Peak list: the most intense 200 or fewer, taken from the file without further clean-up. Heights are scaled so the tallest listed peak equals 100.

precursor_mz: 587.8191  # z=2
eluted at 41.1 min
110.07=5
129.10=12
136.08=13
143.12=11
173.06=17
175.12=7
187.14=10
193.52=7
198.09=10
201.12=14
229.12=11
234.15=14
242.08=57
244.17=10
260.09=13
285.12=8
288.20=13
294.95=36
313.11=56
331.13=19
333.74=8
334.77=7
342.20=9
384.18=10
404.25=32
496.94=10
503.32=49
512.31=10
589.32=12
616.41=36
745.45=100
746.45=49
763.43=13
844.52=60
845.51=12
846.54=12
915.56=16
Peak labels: 234.15 = y2+ +SK, 404.25 = y4+ +GL, 503.32 = y5+ +V, 616.41 = y6+ +I, 745.45 = y7+ +E, 844.52 = y8+ +V, 915.56 = y9+ +A, 173.06 = b2+ +DG, 260.09 = b3+ +S, 331.13 = b4+ +A, 129.10 = y1-H2O+, 242.08 = b3-H2O+, 313.11 = b4-H2O+, 201.12 = int. LS, 229.12 = int. VE, 342.20 = int. VEI, 746.45 = y7+ M+1
Peptide matches:
#1 DGSAVEIVGLSK (prob. 90%)
Modifications: none | Formula: C50H87N13O19 | Error: -0.4 ppm | Bonds covered: 8 of 11 | Precursor neutral mass: 1173.624 Da | Stretches of unproven order: D1-G2, G9-L10, S11-K12

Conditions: Sampled organism(s): Homo sapiens. Proteins were cut into peptides with trypsin. MS2 fragmentation method: HCD.